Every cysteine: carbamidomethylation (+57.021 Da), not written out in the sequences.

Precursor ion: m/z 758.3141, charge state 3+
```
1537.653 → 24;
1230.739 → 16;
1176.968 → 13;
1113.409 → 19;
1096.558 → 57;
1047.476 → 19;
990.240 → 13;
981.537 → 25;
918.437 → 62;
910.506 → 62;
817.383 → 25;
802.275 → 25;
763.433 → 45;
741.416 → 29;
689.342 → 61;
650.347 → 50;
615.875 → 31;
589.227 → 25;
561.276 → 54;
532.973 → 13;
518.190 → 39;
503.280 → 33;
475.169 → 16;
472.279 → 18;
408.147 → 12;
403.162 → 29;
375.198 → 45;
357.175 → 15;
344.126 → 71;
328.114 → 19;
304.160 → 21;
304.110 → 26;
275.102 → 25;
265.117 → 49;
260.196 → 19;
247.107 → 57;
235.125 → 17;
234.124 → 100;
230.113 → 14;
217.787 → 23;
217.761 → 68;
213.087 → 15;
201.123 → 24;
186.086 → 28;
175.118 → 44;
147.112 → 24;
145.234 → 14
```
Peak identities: 175.118: y1, 304.160: y2, 375.198: y3, 561.276: y4, 689.342: y5, 817.383: y6, 918.437: y7, 1047.476: y8, 1537.653: y12, 234.124: a2, 328.114: int. PDD, 344.126: int. PMD, 475.169: int. PMDM
Leading candidate: NFPMDMPDDYETQQWAER [very high, 99%]
Modified residues: none | Chemical formula: C98H137N25O34S2 | Error: +0.2 ppm | Bond coverage: 9 of 17 | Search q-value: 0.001 | Measured neutral mass: 2271.920 Da | Residues the ladder does not order: N1-M6, P7-Y10

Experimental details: The sample originates from Bos taurus. The proteins underwent trypsin digestion. Acquired on Q Exactive HF with HCD.